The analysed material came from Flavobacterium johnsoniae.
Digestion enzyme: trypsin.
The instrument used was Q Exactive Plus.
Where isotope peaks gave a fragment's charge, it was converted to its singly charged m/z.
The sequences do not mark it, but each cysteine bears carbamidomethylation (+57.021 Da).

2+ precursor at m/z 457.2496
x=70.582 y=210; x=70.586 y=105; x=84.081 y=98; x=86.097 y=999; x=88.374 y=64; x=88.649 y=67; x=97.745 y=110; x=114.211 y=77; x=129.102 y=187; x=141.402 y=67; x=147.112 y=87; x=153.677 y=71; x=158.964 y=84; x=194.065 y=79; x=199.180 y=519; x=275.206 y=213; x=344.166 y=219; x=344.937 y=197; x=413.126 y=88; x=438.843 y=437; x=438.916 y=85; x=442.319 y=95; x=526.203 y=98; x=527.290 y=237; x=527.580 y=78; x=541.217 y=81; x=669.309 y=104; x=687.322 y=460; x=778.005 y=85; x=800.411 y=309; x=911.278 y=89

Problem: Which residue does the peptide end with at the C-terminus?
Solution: Lysine (K).

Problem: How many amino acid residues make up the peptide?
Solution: It contains 7 residues.

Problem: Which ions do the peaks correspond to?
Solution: y1 = 147.11, y2 = 275.21, y4 = 527.29, y5 = 687.32, y5²⁺ = 344.17, y6 = 800.41, y1-H2O = 129.10, y5-H2O = 669.31, a2 = 199.18, int. LCHD = 526.20, int. CHDK = 541.22, imm(K-NH3) = 84.08, imm(L/I) = 86.10

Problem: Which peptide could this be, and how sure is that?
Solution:
1. ILCHDKK (confidence 95%)